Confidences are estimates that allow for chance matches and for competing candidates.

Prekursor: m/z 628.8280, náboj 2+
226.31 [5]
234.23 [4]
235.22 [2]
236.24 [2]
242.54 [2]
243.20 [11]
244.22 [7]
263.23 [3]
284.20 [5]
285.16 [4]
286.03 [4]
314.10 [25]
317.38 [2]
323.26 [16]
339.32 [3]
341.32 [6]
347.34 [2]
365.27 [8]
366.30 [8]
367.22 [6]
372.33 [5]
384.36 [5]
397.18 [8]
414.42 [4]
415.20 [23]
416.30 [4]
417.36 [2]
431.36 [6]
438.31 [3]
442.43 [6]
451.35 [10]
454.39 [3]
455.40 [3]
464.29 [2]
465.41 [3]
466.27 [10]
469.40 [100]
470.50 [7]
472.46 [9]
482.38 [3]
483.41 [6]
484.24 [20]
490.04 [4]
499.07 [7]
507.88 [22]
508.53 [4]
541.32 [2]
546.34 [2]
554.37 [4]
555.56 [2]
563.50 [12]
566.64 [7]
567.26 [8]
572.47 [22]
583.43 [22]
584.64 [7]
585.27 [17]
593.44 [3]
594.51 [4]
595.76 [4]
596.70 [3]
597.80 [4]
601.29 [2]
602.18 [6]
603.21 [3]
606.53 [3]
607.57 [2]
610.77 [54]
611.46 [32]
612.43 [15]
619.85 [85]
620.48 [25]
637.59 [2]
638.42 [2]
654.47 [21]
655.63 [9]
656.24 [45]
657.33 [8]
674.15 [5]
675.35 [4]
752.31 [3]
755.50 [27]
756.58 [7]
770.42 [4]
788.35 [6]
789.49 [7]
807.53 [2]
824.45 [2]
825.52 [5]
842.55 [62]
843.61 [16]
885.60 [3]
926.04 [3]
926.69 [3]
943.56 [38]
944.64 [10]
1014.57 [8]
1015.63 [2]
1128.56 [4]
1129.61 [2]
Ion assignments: 372.33 y3; 469.40 y4; 583.43 y5; 654.47 y6; 755.50 y7; 842.55 y8; 943.56 y9; 472.46 y9 2+; 1014.57 y10; 507.88 y10 2+; 572.47 y11 2+; 243.20 b2; 314.10 b3; 415.20 b4; 788.35 b8; 885.60 b9; 451.35 y4-H2O; 825.52 y8-NH3; 563.50 y11-H2O 2+; 397.18 b4-H2O; 484.24 b5-H2O; 585.27 b6-H2O; 770.42 b8-H2O; 619.85 precursor-H2O 2+; 416.30 b4 isotope; 470.50 y4 isotope; 655.63 y6 isotope; 756.58 y7 isotope; 843.61 y8 isotope; 944.64 y9 isotope; 1015.63 y10 isotope
Matches:
#1 [Acetyl]-AEATSTANPPKK [99%]
Modified residues: acetylation on the N-terminus; Molecular formula: C53H89N15O20; Error: +0.5 ppm; Explained intensity: 58%; Backbone bonds with an ion: 9 of 11; Stretches of unproven order: P10-K12

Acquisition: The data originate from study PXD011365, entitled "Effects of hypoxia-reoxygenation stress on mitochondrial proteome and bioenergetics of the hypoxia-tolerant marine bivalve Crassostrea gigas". The sample was taken from Magallana gigas. Sample details: material: gill mitochondria. Protease: trypsin. Fragmented using CID. Fragment tolerance: 0.5 m/z.